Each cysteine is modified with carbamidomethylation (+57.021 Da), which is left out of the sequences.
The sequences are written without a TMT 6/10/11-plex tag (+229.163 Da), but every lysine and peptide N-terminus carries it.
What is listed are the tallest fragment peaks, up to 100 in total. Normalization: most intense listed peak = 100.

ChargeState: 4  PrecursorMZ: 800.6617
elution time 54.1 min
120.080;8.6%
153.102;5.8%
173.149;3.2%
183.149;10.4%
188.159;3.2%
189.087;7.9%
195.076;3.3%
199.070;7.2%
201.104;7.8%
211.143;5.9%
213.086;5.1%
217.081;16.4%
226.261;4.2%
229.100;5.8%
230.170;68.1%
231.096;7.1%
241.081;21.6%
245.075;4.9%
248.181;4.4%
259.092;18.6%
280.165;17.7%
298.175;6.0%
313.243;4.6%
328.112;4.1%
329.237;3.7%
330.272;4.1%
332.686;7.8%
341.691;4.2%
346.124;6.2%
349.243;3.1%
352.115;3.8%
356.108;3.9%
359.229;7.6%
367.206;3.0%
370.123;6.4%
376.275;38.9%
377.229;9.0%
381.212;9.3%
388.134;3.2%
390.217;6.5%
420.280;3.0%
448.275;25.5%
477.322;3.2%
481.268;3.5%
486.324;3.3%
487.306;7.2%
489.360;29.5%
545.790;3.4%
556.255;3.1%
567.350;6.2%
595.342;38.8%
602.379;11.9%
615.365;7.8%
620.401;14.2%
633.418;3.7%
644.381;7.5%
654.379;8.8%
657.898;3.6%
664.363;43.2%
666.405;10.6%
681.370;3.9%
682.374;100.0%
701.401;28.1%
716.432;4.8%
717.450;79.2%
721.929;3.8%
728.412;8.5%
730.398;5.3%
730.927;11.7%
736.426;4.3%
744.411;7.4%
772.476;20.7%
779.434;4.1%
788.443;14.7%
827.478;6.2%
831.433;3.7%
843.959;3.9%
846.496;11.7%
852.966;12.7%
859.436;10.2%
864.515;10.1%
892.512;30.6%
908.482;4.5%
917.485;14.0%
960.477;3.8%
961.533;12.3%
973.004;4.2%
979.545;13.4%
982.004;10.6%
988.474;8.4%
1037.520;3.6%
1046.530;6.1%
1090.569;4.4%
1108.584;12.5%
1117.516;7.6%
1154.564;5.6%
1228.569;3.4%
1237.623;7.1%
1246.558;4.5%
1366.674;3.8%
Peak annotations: 120.080: imm F, 183.149: internal-PL-CO, 189.087: internal-SE-CO, 199.070: internal-SE-H2O, 201.104: internal-PM-CO, 211.143: internal-PL, 217.081: internal-SE, 229.100: internal-PM, 230.170: intact tag, 231.096: internal-EE-CO, 241.081: internal-EE-H2O, 245.075: internal-ED, 259.092: internal-EE, 280.165: internal-SPL-H2O, 298.175: internal-SPL, 328.112: internal-SEE-H2O, 346.124: internal-SEE, 349.243: a1, 359.229: y4(2+), 370.123: internal-EEE-H2O, 376.275: y1, 388.134: internal-EEE, 420.280: a2, 448.275: b2, 486.324: internal-QK, 487.306: internal-KE, 489.360: y2, 567.350: a3, 595.342: b3, 602.379: y6(2+), 615.365: internal-EQK, 620.401: y3, 654.379: a4, 657.898: y7-NH3(2+), 664.363: b4-H2O, 666.405: y7(2+), 682.374: b4, 717.450: y4, 721.929: y8-H2O(2+), 730.927: y8(2+), 744.411: internal-EQKE, 779.434: b5, 788.443: y9(2+), 843.959: y10-H2O(2+), 846.496: y5, 852.966: y10(2+), 864.515: a6, 892.512: b6, 908.482: y11-H2O(2+), 917.485: y11(2+), 961.533: b7-H2O, 973.004: y12-H2O(2+), 979.545: b7, 982.004: y12(2+), 1037.520: y13-H2O(2+), 1046.530: y13(2+), 1090.569: b8-H2O, 1108.584: b8, 1154.564: y15(2+), 1237.623: b9, 1366.674: b10
Proposed sequence: FAFSPLSEEEEEDEQKEPMLK (99%)
Modified residues: only the fixed ones
Monoisotopic mass: 3198.6251 Da
Mass error: -2.3 ppm
Share of listed intensity explained: 79%
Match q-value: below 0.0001
From protein: Transmembrane protein 87A (TMEM87A, Q8NBN3)
Protein positions: 469-489
Protein's organism: Homo sapiens
Residues whose order the peaks leave open: F1-A2

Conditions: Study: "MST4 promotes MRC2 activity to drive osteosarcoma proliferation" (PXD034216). The sample originates from Homo sapiens. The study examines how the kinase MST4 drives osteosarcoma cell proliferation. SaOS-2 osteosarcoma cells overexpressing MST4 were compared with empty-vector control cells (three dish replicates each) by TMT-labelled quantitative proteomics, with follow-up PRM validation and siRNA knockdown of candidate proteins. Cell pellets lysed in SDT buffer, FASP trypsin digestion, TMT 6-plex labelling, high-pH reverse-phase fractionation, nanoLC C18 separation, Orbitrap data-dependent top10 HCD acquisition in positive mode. Sample details: strain: SaOS-2; material: osteosarcoma cells; tmt mix: MST4 overexpression and empty vector control, three replicates each. The enzyme used for digestion was trypsin. These are HCD spectra acquired on Orbitrap Fusion.